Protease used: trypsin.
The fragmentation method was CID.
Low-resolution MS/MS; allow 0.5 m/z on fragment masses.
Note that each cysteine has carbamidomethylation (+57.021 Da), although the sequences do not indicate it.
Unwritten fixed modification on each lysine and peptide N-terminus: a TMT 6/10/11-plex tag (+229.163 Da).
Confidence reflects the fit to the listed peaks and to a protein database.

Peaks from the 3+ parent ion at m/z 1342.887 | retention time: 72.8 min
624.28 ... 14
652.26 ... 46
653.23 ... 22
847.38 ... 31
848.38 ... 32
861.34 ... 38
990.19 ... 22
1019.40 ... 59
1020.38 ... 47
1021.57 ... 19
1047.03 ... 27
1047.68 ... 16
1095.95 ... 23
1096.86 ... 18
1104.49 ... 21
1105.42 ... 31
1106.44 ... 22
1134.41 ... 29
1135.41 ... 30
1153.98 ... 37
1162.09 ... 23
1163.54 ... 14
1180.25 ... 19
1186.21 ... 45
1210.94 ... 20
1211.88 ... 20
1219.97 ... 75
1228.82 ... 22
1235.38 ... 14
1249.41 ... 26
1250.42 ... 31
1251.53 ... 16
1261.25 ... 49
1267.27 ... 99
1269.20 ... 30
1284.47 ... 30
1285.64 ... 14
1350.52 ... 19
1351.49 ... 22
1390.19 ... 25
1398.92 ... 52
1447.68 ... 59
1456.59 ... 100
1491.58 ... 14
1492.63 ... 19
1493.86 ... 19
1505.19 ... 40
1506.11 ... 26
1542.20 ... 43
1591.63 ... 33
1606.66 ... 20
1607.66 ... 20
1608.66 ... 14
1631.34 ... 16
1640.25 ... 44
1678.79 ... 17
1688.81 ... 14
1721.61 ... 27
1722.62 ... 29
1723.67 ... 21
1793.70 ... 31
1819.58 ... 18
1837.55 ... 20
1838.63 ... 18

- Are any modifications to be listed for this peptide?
  Yes, the peptide carries phosphorylation on S12.

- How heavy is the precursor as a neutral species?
  Neutral mass = 3 × (m/z − 1.00728) = 4025.639 Da.

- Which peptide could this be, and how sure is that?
  DLGHPVEEEDES(+79.97)GDQEDDDDEIDDGDKDQDI
Conf.: 0.99

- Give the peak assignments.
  {"847.38": "y(5)", "1019.40": "y(7) +GD", "1134.41": "y(8) +D", "1249.41": "y(9) +D", "1491.58": "y(11) +EI", "1606.66": "y(12) +D", "1721.61": "y(13) +D", "1105.42": "y(17)(2+)", "652.26": "b(4)", "848.38": "b(6) +PV", "1235.38": "b(9) +EEE", "1350.52": "b(10) +D", "1210.94": "b(19)(2+)", "1819.58": "y(14)-17", "1047.03": "b(17)-98(2+)", "1104.49": "b(18)-98(2+)", "1162.09": "b(19)-98(2+)", "1219.97": "b(20)-98(2+)", "1284.47": "b(21)-98(2+)", "624.28": "a(4)", "861.34": "y(13)(2+) or b(14)-98(2+)", "1095.95": "b(17)(2+) or y(17)-18(2+)", "653.23": "b(4) 13C", "1020.38": "y(7) 13C", "1607.66": "y(12) 13C", "1722.62": "y(13) 13C"}

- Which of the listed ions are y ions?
  y5, y7, y8, y9, y11, y12, y13 and y17.

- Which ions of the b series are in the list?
  b4, b6, b9, b10 and b19.